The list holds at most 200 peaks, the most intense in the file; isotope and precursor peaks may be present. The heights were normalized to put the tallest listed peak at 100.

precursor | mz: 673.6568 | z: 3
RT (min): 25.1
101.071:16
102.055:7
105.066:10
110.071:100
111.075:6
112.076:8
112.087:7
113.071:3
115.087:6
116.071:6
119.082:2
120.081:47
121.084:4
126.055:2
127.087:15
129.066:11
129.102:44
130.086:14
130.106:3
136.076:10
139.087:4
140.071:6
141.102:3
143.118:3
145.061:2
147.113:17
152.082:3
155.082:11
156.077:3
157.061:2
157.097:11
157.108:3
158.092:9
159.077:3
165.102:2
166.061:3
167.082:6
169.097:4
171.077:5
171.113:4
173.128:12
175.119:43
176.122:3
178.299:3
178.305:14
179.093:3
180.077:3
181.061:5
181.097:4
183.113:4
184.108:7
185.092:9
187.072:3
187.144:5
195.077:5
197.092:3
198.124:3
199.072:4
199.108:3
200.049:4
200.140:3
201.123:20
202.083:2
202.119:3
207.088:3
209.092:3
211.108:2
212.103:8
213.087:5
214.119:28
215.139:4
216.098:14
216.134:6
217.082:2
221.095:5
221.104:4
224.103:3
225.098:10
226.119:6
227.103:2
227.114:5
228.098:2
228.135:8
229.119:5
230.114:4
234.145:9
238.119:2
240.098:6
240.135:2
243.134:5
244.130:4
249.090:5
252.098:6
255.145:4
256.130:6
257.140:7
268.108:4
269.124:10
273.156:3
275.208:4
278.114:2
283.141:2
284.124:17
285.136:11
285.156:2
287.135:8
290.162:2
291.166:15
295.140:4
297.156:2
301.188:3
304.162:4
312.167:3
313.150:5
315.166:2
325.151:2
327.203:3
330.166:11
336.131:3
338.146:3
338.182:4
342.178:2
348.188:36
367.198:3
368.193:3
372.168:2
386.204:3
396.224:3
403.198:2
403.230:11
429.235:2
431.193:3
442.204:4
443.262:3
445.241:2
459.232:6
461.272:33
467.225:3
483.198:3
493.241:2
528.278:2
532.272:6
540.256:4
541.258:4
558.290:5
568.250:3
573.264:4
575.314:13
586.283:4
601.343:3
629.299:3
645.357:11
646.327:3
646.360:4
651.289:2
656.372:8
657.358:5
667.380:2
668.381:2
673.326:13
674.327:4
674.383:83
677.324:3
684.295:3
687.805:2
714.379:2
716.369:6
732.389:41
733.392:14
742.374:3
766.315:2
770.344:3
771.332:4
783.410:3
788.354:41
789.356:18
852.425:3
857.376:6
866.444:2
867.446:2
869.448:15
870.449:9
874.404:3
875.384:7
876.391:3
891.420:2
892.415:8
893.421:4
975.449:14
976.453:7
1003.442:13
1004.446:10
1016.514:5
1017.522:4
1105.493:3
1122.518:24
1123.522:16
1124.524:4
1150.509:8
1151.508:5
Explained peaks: y1 175.119, y2 304.162, y3 403.230, y3^2 202.119, y4 532.272, y5 645.357, y6 732.389, y7 869.448, y8 1016.514, b2 216.098, b4 459.232, b7 788.354, b8 875.384, b9 1003.442, b10 1150.509, b12^2 687.805, y1-H2O 157.108, y1-NH3 158.092, y2-NH3 287.135, y3-NH3 386.204, y6-H2O 714.379, y7-NH3 852.425, b2-NH3 199.072, b4-NH3 442.204, b7-H2O 770.344, b7-NH3 771.332, b8-H2O 857.376, a9 975.449, a10 1122.518, int(SLE) 330.166, int(HSL) 338.182, int(FHS) 372.168, int(SLEV) 429.235, int(HSLE) 467.225, Imm-Q 101.071, Imm-E 102.055, Imm-H 110.071, Imm-R-NH3 112.087, Imm-F 120.081, Imm-H 13C 111.075, Imm-F 13C 121.084, y1 13C 176.122, y5 13C 646.360, y6 13C 733.392, b7 13C 789.356, y7 13C 870.449, b8 13C 876.391, a9 13C 976.453, b9 13C 1004.446, y8 13C 1017.522, a10 13C 1123.522, a10 13C2 1124.524, b10 13C 1151.508
Match: SQSRVDDSQFHSLEVER
Confidence: 0.99
Calculated mass: 2017.9453 Da | Error: +1.6 ppm | Cleavages seen: 12 of 16 | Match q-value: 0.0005 | Neutral mass: 2017.949 Da | Residues whose order the peaks leave open: S1-Q2, S3-R4, V5-D7

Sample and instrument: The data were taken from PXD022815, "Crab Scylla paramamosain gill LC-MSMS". The material is from Scylla paramamosain. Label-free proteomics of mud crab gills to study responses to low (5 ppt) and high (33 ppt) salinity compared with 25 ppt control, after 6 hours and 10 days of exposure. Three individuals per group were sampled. Protease used: trypsin. Acquisition: HCD on Orbitrap Fusion Lumos.